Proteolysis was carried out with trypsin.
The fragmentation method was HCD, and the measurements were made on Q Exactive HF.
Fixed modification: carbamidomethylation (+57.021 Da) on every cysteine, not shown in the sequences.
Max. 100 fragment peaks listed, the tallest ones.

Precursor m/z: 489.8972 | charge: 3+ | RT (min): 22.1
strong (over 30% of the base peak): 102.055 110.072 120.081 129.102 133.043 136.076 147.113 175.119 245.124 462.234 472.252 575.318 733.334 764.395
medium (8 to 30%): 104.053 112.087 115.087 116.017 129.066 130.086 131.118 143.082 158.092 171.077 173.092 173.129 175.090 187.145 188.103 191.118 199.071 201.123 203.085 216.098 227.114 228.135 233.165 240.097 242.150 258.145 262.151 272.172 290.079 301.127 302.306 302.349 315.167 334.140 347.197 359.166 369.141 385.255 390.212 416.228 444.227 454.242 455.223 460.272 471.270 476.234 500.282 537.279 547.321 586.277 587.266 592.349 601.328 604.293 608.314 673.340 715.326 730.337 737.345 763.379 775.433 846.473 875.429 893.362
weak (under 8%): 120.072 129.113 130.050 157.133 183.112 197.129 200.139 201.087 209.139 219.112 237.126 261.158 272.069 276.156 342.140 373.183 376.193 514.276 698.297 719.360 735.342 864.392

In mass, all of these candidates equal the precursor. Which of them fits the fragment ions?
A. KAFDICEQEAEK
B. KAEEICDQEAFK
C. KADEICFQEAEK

KAFDICEQEAEK (A). Matching b and y ions: 12 for A, 4 for B and 9 for C.

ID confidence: high, 99%
Fragment annotation: 102.055 imm E, 120.081 imm F, 129.102 y1-H2O, 130.086 y1-NH3, 133.043 imm C(cam), 147.113 y1, 183.112 b2-NH3, 200.139 b2, 258.145 y2-H2O, 276.156 y2, 334.140 int(AFD), 347.197 y3, 444.227 b4-H2O, 462.234 b4, 476.234 y4, 547.321 a5, 575.318 b5, 586.277 y5-H2O, 587.266 y5-NH3, 604.293 y5, 715.326 y6-H2O, 733.334 y6, 735.342 b6, 864.392 b7, 893.362 y7